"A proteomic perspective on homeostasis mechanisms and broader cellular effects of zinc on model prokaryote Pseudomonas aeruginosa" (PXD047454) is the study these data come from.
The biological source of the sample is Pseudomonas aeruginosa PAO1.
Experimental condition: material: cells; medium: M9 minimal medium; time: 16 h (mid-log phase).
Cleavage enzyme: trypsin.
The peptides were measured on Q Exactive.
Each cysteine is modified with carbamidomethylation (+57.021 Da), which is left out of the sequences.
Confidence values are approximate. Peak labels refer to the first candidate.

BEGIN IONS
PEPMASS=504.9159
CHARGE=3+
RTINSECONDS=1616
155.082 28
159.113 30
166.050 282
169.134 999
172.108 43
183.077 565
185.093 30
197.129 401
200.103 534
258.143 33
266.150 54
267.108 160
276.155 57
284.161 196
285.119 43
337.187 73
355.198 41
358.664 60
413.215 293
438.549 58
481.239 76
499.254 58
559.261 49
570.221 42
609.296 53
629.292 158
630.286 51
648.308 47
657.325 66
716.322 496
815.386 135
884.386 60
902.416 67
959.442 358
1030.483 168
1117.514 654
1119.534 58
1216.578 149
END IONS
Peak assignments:
m/z 276.155: y2
m/z 413.215: y3
m/z 629.292: y5
m/z 716.322: y6
m/z 358.664: y6(2+)
m/z 815.386: y7
m/z 902.416: y8
m/z 959.442: y9
m/z 1030.483: y10
m/z 1117.514: y11
m/z 559.261: y11(2+)
m/z 1216.578: y12
m/z 657.325: y13(2+)
m/z 438.549: y13(3+)
m/z 481.239: y14(3+)
m/z 200.103: b2
m/z 258.143: y2-H2O
m/z 648.308: y13-H2O(2+)
m/z 183.077: b2-NH3
m/z 172.108: a2
m/z 169.134: int. PV-CO
m/z 197.129: int. PV
m/z 266.150: int. PVS-H2O
m/z 267.108: int. EH
m/z 284.161: int. PVS
m/z 355.198: int. PVSA
m/z 499.254: int. PVSAGS
Match: AQPVSAGSVSSEHEK
Assignment confidence: confident, 99%
Molecular formula: C62H101N19O25
Backbone bonds with an ion: 12 of 14
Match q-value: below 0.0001
From protein: 2-oxoglutarate dehydrogenase E1 component (sucA, Q9I3D3)